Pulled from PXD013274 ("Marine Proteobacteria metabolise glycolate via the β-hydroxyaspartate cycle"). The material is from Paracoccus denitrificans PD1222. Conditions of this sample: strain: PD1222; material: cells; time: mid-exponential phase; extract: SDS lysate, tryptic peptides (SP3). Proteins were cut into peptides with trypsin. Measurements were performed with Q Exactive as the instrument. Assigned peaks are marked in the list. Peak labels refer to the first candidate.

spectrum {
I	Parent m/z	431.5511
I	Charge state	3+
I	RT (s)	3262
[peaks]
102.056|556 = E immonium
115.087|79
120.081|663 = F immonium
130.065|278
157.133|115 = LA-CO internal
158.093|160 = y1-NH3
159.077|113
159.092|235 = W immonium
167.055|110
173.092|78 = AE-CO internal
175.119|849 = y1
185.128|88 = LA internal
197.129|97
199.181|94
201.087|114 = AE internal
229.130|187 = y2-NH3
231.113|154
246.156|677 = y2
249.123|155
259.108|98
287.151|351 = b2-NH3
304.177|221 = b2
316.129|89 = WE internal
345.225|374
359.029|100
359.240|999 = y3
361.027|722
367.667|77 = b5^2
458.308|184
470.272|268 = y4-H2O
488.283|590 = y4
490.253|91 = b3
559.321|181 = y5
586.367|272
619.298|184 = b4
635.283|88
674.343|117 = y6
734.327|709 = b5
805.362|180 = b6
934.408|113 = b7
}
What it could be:
#1 FRWEDAELAR | very high
Modifications: none
Molecular formula: C58H85N17O17
Monoisotopic mass: 1291.6309 Da
Intensity explained: 73%
Protein's organism: Paracoccus denitrificans
Measured neutral mass: 1291.631 Da
Order not fixed by the main ion series: F1-R2